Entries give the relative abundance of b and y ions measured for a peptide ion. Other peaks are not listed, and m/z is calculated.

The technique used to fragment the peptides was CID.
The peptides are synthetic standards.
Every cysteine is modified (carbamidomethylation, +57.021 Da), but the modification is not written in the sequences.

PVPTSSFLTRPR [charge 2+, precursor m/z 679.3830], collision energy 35
197.128 1 b2
272.172 4 y2
294.181 1 b3
395.229 1 b4
395.240 1 y6^2+
428.273 1 y3
438.756 1 y7^2+
482.261 2 b5
482.272 2 y8^2+
529.320 2 y4
532.796 1 y9^2+
569.293 1 b6
581.322 100 y10^2+
630.857 6 y11^2+
642.405 4 y5
716.361 1 b7
789.473 2 y6
829.445 1 b8
876.505 3 y7
930.493 1 b9
963.537 2 y8
1064.585 2 y9
1086.594 5 b10
1161.637 8 y10
1183.647 2 b11
1260.706 1 y11

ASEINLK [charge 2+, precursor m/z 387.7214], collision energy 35
147.113 3 y1
159.076 29 b2
244.166 1 y4^2+
260.197 3 y2
288.119 5 b3
308.687 4 y5^2+
352.203 12 y6^2+
374.240 14 y3
401.203 3 b4
487.324 33 y4
515.246 4 b5
616.366 100 y5
628.330 3 b6
703.398 15 y6

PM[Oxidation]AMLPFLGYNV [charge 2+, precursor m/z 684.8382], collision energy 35
232.129 14 y2
316.133 1 b3
395.193 10 y3
447.173 12 b4
452.214 36 y4
560.257 94 b5
565.298 35 y5
657.310 41 b6
712.366 6 y6
804.378 44 b7
809.419 78 y7
917.462 100 b8
922.503 12 y8
974.484 25 b9
1124.581 3 y10
1137.547 62 b10
1251.590 7 b11

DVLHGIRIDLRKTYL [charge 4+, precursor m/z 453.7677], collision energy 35
132.102 6 y1
215.103 53 b2
227.475 6 y5^3+
233.126 1 b4^2+
262.658 1 y4^2+
264.489 1 b7^3+
265.169 3 y6^3+
295.165 8 y2
302.184 1 b8^3+
303.512 2 y7^3+
318.179 4 b6^2+
328.187 6 b3
340.526 19 b9^3+
340.708 19 y5^2+
341.206 22 y8^3+
378.221 3 b10^3+
393.240 3 y9^3+
430.254 9 b11^3+
452.772 1 b8^2+
465.246 16 b4
472.953 6 b12^3+
506.635 5 b13^3+
522.267 87 b5
524.308 4 y4
560.990 33 b14^3+
566.346 23 y14^3+
566.827 100 b10^2+
589.356 3 y9^2+
635.351 7 b6
674.409 82 y11^2+
680.409 10 y5
708.925 1 b12^2+
742.938 12 y12^2+
759.449 1 b13^2+
791.452 1 b7
793.493 6 y6
799.480 1 y13^2+
849.015 1 y14^2+
904.536 1 b8
908.520 1 y7
1019.563 1 b9
1021.604 1 y8

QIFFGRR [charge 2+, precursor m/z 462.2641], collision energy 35
175.119 66 y1
242.150 21 b2
268.159 10 y4^2+
331.220 5 y2
341.693 44 y5^2+
375.208 33 b6^2+
388.242 25 y3
389.218 26 b3
398.235 28 y6^2+
535.310 40 y4
536.287 13 b4
593.308 2 b5
682.378 100 y5
749.409 58 b6
795.462 5 y6

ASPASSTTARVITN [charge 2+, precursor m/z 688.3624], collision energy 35
234.108 14 y2
256.129 1 b3
327.166 1 b4
347.193 4 y3
414.198 2 b5
438.251 1 y8^2+
446.261 5 y4
465.736 2 b10^2+
501.230 2 b6
515.270 6 b11^2+
560.801 1 y11^2+
571.812 14 b12^2+
602.278 11 b7
602.362 11 y5
609.328 100 y12^2+
622.336 44 b13^2+
673.399 7 y6
703.326 2 b8
774.363 12 b9
774.447 12 y7
875.495 6 y8
930.464 13 b10
962.527 7 y9
1029.532 18 b11
1049.559 6 y10
1120.596 1 y11
1142.616 64 b12
1217.648 1 y12
1243.664 4 b13

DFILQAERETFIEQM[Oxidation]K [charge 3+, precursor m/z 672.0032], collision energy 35
263.103 16 b2
276.128 1 y4^2+
294.148 3 y2
332.670 5 y5^2+
376.187 25 b3
406.205 9 y6^2+
422.207 12 y3
456.728 7 y7^2+
487.259 10 b8^2+
489.271 10 b4
521.250 1 y8^2+
551.249 76 y4
599.300 17 y9^2+
602.304 80 b10^2+
617.329 10 b5
664.333 94 y5
675.838 6 b11^2+
688.366 8 b6
699.340 29 y11^2+
732.380 54 b12^2+
763.369 51 y12^2+
796.901 28 b13^2+
811.402 68 y6
817.409 5 b7
819.911 100 y13^2+
860.931 8 b14^2+
876.453 75 y14^2+
912.450 8 y7
934.448 28 b15^2+
973.510 5 b8
1041.492 5 y8
1102.553 7 b9
1197.593 2 y9
1203.600 12 b10
1350.669 8 b11
1463.753 1 b12

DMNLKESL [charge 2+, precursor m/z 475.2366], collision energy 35
132.102 1 y1
219.134 55 y2
238.639 1 y4^2+
247.075 31 b2
295.181 1 y5^2+
301.652 1 b5^2+
348.177 5 y3
352.203 4 y6^2+
361.118 29 b3
366.173 1 b6^2+
409.689 16 b7^2+
417.723 7 y7^2+
476.271 1 y4
589.356 31 y5
602.297 4 b5
703.398 100 y6
731.339 14 b6
818.371 29 b7
834.439 1 y7

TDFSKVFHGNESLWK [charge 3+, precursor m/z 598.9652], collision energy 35
217.082 8 b2
267.158 1 y4^2+
290.142 1 b5^2+
331.679 1 y5^2+
333.192 4 y2
364.150 3 b3
413.211 1 b7^2+
417.211 1 y7^2+
446.276 1 y3
451.182 2 b4
481.740 8 b8^2+
485.741 13 y8^2+
510.251 2 b9^2+
533.308 4 y4
559.275 7 y9^2+
567.272 6 b10^2+
579.277 2 b5
608.809 7 y10^2+
631.794 1 b11^2+
662.351 2 y5
672.857 12 y11^2+
675.310 1 b12^2+
678.346 3 b6
716.373 41 y12^2+
731.852 5 b13^2+
776.394 4 y6
789.907 100 y13^2+
824.891 11 b14^2+
825.414 11 b7
833.415 24 y7
847.420 14 y14^2+
962.473 1 b8
970.474 3 y8
1019.495 1 b9
1117.542 2 y9
1133.537 1 b10
1216.611 1 y10
1262.580 1 b11
1462.696 1 b13

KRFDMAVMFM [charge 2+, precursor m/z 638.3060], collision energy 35
285.203 3 b2
297.127 48 y2
339.673 1 b5^2+
375.192 2 b6^2+
424.726 12 b7^2+
428.167 16 y3
432.272 3 b3
490.246 29 b8^2+
527.236 4 y4
547.299 28 b4
563.780 100 b9^2+
574.258 7 y9^2+
598.273 12 y5
678.339 9 b5
729.313 10 y6
749.376 16 b6
844.340 1 y7
848.445 77 b7
979.485 82 b8
991.409 1 y8
1126.554 7 b9
1147.510 3 y9

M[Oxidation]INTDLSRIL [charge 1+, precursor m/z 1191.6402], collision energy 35
401.287 1 y3
488.319 4 y4
591.244 4 b5
601.403 100 y5
704.328 1 b6
716.430 4 y6
791.360 1 b7
817.478 5 y7
931.521 8 y8
947.461 22 b8
1044.605 4 y9
1060.546 44 b9

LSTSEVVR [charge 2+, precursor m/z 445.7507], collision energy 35
175.119 7 y1
201.123 27 b2
251.653 1 y4^2+
274.187 8 y2
295.169 1 y5^2+
302.171 1 b3
345.693 17 y6^2+
373.256 15 y3
389.203 4 b4
389.209 4 y7^2+
502.298 14 y4
518.246 6 b5
589.330 26 y5
617.314 4 b6
690.378 100 y6
716.383 5 b7
777.410 18 y7

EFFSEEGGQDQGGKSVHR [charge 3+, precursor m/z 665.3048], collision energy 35
206.127 1 y3^2+
277.118 7 b2
312.178 2 y2
342.201 2 y6^2+
370.712 9 y7^2+
411.246 2 y3
424.187 4 b3
434.741 17 y8^2+
492.254 11 y9^2+
498.278 7 y4
511.219 3 b4
556.284 9 y10^2+
584.794 32 y11^2+
613.305 78 y12^2+
626.373 1 y5
640.261 5 b5
677.827 71 y13^2+
683.395 1 y6
740.416 2 y7
742.348 59 y14^2+
748.818 1 b14^2+
769.304 7 b6
785.864 100 y15^2+
792.334 1 b15^2+
826.325 1 b7
841.868 1 b16^2+
868.475 3 y8
883.347 2 b8
910.398 3 b17^2+
932.932 1 y17^2+
983.502 1 y9
1011.405 1 b9
1111.560 1 y10
1126.432 2 b10
1168.582 1 y11
1311.512 1 b12

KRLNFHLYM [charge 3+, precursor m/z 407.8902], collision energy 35
143.105 1 b2^2+
150.058 17 y1
282.136 1 y4^2+
285.203 1 b2
313.122 10 y2
330.203 3 b5^2+
398.287 6 b3
398.732 35 b6^2+
426.206 1 y3
455.275 25 b7^2+
469.234 1 y7^2+
512.330 1 b4
536.806 100 b8^2+
547.284 2 y8^2+
563.265 1 y4
659.399 1 b5
710.333 1 y5
796.458 1 b6
909.542 1 b7